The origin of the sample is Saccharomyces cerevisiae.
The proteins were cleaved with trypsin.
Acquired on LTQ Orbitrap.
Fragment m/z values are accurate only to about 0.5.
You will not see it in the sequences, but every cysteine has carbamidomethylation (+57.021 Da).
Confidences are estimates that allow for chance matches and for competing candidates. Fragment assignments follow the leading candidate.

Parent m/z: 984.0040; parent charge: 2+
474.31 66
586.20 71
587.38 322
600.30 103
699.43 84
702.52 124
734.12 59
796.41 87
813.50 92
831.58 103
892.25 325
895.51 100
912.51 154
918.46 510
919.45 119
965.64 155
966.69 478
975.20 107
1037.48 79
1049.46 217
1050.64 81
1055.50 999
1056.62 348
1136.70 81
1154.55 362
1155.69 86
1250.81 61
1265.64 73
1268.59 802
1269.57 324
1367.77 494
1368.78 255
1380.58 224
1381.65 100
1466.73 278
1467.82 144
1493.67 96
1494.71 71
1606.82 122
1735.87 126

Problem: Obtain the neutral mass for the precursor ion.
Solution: The value is 1965.993 Da, the product of (m/z − 1.00728) and 2.

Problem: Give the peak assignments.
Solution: 474.31 (y4) | 587.38 (y5) | 702.52 (y6) | 831.58 (y7) | 918.46 (y8) | 1055.50 (y9) | 1154.55 (y10) | 1268.59 (y11) | 1367.77 (y12) | 1466.73 (y13) | 734.12 (y13^2+) | 892.25 (y16^2+) | 600.30 (b6) | 699.43 (b7) | 813.50 (b8) | 912.51 (b9) | 1049.46 (b10) | 1136.70 (b11) | 1265.64 (b12) | 1380.58 (b13) | 1493.67 (b14) | 1606.82 (b15) | 1735.87 (b16) | 1037.48 (y9-H2O) | 796.41 (b8-NH3) | 895.51 (b9-NH3) | 975.20 (precursor-H2O^2+) | 919.45 (y8 isotope) | 1050.64 (b10 isotope) | 1056.62 (y9 isotope) | 1155.69 (y10 isotope) | 1269.57 (y11 isotope) | 1368.78 (y12 isotope) | 1381.65 (b13 isotope) | 1467.82 (y13 isotope) | 1494.71 (b14 isotope)

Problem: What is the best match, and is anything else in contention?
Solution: AIGCVVVNVHSEDIIEGR
How sure: 99%

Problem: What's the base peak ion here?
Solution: The signal at m/z 1055.50 is annotated y9: the last 9 residues (HSEDIIEGR), charge 1+.

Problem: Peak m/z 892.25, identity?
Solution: The m/z 892.25 peak is y16^2+, meaning the last 16 residues (GCVVVNVHSEDIIEGR), charge 2+.